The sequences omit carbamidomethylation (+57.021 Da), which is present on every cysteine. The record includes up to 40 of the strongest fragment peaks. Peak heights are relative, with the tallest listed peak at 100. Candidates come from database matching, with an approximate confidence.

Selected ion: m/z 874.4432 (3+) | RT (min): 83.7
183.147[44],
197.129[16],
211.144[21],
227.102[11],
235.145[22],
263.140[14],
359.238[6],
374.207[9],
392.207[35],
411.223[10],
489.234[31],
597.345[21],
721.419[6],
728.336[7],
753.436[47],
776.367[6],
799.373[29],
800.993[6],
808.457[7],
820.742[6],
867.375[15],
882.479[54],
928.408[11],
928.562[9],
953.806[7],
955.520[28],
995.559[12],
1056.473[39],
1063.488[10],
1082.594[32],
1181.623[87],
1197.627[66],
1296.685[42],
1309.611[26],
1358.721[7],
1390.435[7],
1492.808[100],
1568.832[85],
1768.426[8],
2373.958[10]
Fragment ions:
m/z 359.238: y3
m/z 597.345: y5
m/z 753.436: y7
m/z 882.479: y8
m/z 995.559: y9
m/z 1082.594: y10
m/z 1197.627: y11
m/z 1296.685: y12
m/z 1492.808: y14
m/z 263.140: b2
m/z 235.145: a2
m/z 197.129: PV internal
m/z 211.144: PL internal
m/z 374.207: YPL internal
m/z 411.223: PVVD internal
m/z 489.234: PLYD internal
Putative peptide: VYPLYDFACPVVDSIEGVTHALR, fairly confident, 90%
Mods: only the fixed ones
Monoisotopic mass: 2620.2996 Da
Matched intensity: 50%
Backbone bonds with an ion: 10 of 22
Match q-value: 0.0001
Organism: Schistosoma mansoni
Neutral mass: 2620.308 Da
Order taken from the database: V1-Y2, P3-C9, P10-V11, G17-V18, T19-H20, A21-R23

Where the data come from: The sample comes from Schistosoma mansoni. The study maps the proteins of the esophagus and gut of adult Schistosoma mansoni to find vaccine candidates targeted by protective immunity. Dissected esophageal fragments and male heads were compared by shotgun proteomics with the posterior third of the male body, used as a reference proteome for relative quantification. Adult worms perfused from mice at 45 days, fixed in RNAlater, microdissected; sonicated, RapiGest denaturation, reduction/alkylation, trypsin digestion; nano-LC-MS/MS DDA on Q Exactive HF, Orbitrap Fusion (CID/HCD) or Q Exactive (geLC). The sample: material: esophageal fragment; time: adult, 45 days after mouse infection. The digest was prepared with trypsin.